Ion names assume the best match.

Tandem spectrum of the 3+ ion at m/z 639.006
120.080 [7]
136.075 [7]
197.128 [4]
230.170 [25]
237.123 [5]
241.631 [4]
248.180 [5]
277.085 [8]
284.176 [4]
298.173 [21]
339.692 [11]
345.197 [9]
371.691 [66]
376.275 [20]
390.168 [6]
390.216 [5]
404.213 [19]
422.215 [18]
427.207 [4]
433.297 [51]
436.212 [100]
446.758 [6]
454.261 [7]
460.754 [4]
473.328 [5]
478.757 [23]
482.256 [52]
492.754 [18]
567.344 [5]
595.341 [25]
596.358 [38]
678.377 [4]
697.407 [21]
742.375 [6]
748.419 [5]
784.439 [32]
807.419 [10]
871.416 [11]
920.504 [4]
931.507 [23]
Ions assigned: 376.275 y1; 433.297 y2; 596.358 y3; 697.407 y4; 784.439 y5; 931.507 y6; 345.197 b1; 482.256 b2; 241.631 b2++; 595.341 b3; 298.173 b3++; 742.375 b4; 371.691 b4++; 871.416 b5; 436.212 b5++; 492.754 b6++; 678.377 b4-CH4SO; 807.419 b5-CH4SO; 427.207 b5-H2O++; 920.504 b6-CH4SO; 454.261 a2; 567.344 a3; 277.085 int(M(ox)E); 390.168 int(IM(ox)E); 120.080 F immonium; 136.075 Y immonium; 230.170 tag ion
Sequences that fit:
* (tmt)-DHIM(ox)EIFSTYGK(tmt) [99%]
Mods: a TMT 6/10/11-plex tag on the N-terminus, oxidation on M4 and a TMT 6/10/11-plex tag on K12; Theoretical neutral mass: 1913.9963 Da; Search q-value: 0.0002; Measured neutral mass: 1913.996 Da; Order taken from the database: none

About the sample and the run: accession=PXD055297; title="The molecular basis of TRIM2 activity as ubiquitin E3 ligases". Species in the dataset: Homo sapiens and Mus musculus. Recorded for this sample: method: TMT isobaric labelling, high pH reversed-phase fractionation, nanoLC-MS/MS DDA; fraction: fraction 3. The digestion used trypsin. Precursors were fragmented using HCD.